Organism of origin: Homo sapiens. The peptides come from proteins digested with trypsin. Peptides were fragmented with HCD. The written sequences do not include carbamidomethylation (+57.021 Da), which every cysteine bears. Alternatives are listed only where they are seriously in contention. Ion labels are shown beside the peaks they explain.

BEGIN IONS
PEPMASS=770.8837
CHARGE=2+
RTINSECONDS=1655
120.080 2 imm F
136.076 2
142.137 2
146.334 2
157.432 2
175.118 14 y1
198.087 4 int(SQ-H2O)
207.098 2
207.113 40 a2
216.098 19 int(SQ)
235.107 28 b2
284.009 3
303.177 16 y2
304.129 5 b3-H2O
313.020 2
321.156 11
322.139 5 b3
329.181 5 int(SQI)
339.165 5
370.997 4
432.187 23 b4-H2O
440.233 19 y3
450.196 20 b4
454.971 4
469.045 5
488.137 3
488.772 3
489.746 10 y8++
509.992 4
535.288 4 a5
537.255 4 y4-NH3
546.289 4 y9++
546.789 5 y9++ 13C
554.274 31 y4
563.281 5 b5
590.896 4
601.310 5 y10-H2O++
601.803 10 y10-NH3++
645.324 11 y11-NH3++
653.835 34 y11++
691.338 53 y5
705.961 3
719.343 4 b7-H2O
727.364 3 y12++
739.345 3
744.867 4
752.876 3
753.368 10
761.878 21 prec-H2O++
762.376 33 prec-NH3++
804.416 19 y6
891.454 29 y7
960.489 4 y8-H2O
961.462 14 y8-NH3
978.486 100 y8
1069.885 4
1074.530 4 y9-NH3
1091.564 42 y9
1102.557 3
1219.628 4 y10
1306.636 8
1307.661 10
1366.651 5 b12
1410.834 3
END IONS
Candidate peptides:
1. SFSQISSLHNHQR: 99%
Mass error: -0.9 ppm | Matched intensity: 86% | Taxon: Homo sapiens | Residues the ladder does not order: none